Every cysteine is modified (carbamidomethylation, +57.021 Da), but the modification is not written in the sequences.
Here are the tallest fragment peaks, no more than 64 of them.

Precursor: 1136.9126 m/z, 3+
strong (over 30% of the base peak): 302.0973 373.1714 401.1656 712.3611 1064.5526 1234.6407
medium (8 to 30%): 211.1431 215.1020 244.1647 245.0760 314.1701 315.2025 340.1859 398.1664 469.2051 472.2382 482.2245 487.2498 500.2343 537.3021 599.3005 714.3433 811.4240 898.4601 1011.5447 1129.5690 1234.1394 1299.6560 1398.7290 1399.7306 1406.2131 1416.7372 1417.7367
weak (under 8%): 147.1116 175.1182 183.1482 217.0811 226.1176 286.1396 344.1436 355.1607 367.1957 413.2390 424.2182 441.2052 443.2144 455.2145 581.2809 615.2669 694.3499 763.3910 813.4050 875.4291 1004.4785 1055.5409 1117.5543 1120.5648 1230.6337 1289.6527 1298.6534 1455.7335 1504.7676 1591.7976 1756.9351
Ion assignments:
m/z 147.11: y1
m/z 244.16: y2
m/z 315.20: y3
m/z 487.25: y5
m/z 712.36: y7
m/z 811.42: y8
m/z 898.46: y9
m/z 1011.54: y10
m/z 1504.77: y14
m/z 1591.80: y15
m/z 1064.55: y20²⁺
m/z 1234.14: y23²⁺
m/z 1298.65: y24²⁺
m/z 245.08: b2
m/z 302.10: b3
m/z 401.17: b4
m/z 500.23: b5
m/z 599.30: b6
m/z 813.41: b8
m/z 1299.66: b24²⁺
m/z 694.35: y7-H2O
m/z 1055.54: y20-H2O²⁺
m/z 1120.56: y21-NH3²⁺
m/z 1289.65: y24-H2O²⁺
m/z 482.22: b5-H2O
m/z 217.08: a2
m/z 373.17: a4
m/z 472.24: a5
m/z 183.15: int PI-CO
m/z 211.14: int PI
m/z 215.10: int VD
m/z 226.12: int PQ
m/z 286.14: int EGV
m/z 314.17: int VVD
m/z 340.19: int EPI
m/z 344.14: int DVE
m/z 398.17: int PQGD
m/z 413.24: int VVVD
m/z 424.22: int PPTQ
m/z 443.21: int VDVE
m/z 469.21: int PQGDA
m/z 537.30: int PPTQI
m/z 1234.64: y23²⁺+i
Possible sequences:
* DEGVVVDVEPIEPPTQISHNEILSVPQGDAPK	0.99
Modifications: none
Calculated mass: 3407.7096 Da
Mass error: +1.9 ppm
Matched intensity: 82%
Observed mass: 3407.716 Da

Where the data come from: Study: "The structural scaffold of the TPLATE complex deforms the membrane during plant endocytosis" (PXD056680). Sampled organism(s): Arabidopsis thaliana. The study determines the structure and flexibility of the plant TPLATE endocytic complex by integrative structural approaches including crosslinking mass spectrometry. Protease used: trypsin.